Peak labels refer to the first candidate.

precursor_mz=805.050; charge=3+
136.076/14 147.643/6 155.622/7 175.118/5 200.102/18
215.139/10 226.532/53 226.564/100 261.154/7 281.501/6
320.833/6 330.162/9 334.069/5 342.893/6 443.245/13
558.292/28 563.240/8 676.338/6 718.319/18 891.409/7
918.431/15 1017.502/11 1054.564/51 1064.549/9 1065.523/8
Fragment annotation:
| m/z | ion |
|---|---|
| 136.076 | Y immonium |
| 200.102 | b2 |
| 261.154 | y2 |
| 558.292 | y5 |
| 563.240 | b5 |
| 676.338 | b6 |
| 718.319 | y6 |
| 891.409 | b8 |
| 918.431 | y8 |
| 1017.502 | y9 |
Leading candidate: AQYAELQSAGYDVVLSC[Carbamidomethyl]PAENK (prob. 90%)
Explained intensity: 31% | Bond coverage: 9 of 21 | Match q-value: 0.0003 | Precursor neutral mass: 2412.128 Da | Residues the ladder does not order: A1-Q2, Y3-E5, Q7-S8, A9-V13, L15-S16, P18-E20, N21-K22

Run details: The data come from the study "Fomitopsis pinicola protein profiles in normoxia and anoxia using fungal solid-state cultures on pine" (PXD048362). The sample under study is from Fomitopsis pinicola. Proteins run briefly into SDS-PAGE, excised as a single band, trypsin digested; peptides analysed by LC-MS/MS on an Orbitrap (Q-Exactive HF / Exploris 480). The digestion used trypsin. The spectra were recorded on Orbitrap Exploris 480.